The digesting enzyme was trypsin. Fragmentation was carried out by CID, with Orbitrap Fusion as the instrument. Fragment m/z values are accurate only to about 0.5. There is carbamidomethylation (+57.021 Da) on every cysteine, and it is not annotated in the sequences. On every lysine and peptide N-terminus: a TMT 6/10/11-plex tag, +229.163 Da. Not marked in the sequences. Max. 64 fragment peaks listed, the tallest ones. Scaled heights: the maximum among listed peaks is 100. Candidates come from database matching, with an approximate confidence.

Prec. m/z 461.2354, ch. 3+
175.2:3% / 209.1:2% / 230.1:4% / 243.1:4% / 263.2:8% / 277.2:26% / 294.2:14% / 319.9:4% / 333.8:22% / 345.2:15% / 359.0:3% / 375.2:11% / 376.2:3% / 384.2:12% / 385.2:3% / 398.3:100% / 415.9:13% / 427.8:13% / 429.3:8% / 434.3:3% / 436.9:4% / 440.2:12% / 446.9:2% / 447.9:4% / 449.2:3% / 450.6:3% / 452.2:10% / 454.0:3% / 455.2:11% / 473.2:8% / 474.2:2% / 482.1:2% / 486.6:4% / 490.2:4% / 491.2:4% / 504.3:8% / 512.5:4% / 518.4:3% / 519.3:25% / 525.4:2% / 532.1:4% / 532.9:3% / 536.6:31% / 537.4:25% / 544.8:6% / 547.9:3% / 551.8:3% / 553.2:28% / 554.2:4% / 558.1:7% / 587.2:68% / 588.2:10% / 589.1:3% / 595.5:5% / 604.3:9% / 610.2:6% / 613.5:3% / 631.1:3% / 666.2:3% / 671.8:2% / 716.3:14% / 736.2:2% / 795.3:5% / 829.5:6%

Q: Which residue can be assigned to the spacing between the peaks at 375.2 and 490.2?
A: The interval measures 115.0 and matches aspartate (D), residue mass 115.0.

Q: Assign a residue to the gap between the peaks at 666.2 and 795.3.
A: A residue mass of 129.0, that of glutamate (E), matches the observed gap of 129.1.

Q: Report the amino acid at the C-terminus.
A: Arginine, R.

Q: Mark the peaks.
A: 175.2 is y1 +R; 375.2 is y3 +AE; 490.2 is y4 +D; 587.2 is y5 +P; 294.2 is y5^2+; 716.3 is y6 +E; 519.3 is y9^2+ +AHL; 345.2 is b1 +D; 553.2 is b3 +AH; 277.2 is b3^2+; 666.2 is b4 +L; 333.8 is b4^2+; 795.3 is b5 +E; 398.3 is b5^2+; 604.3 is b9^2+; 455.2 is precursor-18^3+; 376.2 is y3 isotope; 554.2 is b3 isotope; 588.2 is y5 isotope

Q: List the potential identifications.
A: DAHLEPDAER
Assignment confidence: high, 99%

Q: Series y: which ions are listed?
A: y1, y3, y4, y5, y6 and y9.

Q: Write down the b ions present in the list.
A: b1, b3, b4, b5 and b9.